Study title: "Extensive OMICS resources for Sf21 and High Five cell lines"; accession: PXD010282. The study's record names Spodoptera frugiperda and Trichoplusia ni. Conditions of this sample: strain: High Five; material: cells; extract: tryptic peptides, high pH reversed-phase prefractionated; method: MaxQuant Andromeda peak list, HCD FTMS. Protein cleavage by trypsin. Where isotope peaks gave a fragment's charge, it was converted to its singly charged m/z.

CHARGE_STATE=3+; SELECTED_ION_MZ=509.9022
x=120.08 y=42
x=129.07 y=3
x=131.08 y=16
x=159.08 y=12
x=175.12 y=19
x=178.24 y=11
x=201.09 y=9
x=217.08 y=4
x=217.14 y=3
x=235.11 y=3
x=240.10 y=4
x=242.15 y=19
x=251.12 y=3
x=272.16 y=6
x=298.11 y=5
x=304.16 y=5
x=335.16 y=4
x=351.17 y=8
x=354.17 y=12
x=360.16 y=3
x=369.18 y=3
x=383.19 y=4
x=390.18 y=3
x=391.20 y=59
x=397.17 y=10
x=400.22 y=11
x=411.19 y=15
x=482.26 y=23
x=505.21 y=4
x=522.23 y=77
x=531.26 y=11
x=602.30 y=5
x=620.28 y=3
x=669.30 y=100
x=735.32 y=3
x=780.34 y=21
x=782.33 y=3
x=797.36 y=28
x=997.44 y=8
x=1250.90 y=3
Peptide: SALQMAEQFMSER, confident, 99%
Modifications: none; Share of listed intensity explained: 80%; Cleavages seen: 11 of 12; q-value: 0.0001; Taxon: Trichoplusia ni; Residues the ladder does not order: S1-A2
Annotated peaks: 175.12 = y1+, 304.16 = y2+, 391.20 = y3+, 522.23 = y4+, 669.30 = y5+, 335.16 = y5++, 797.36 = y6+, 997.44 = y8+, 159.08 = b2+, 272.16 = b3+, 400.22 = b4+, 531.26 = b5+, 602.30 = b6+, 505.21 = y4-NH3+, 780.34 = y6-NH3+, 390.18 = y6-H2O++, 383.19 = b4-NH3+, 131.08 = a2+, 201.09 = internal AE, 217.08 = internal SE, 242.15 = internal LQ, 120.08 = imm. F